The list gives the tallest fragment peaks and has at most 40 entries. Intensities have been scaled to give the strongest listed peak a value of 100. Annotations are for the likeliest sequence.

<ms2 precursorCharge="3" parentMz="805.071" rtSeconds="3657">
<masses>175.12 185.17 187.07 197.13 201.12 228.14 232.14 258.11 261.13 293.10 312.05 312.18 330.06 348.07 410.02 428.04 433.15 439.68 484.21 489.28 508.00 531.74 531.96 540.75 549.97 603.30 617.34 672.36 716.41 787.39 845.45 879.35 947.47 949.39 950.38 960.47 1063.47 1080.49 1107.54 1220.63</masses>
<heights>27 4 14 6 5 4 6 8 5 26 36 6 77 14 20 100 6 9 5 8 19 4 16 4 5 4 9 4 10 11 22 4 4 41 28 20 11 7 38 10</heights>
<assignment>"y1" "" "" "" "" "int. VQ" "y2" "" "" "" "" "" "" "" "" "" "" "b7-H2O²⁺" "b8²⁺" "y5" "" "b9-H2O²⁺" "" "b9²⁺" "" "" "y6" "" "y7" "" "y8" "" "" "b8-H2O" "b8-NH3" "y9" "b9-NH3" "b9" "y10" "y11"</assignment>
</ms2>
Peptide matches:
1. QLC(+57.02)DQHNALLIFDEVQTGVGR	almost certain
PTMs: carbamidomethylation on C3
Matched intensity: 40%
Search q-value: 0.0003
Order taken from the database: Q1-A8, T17-V19

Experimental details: Proteolytic enzyme: trypsin.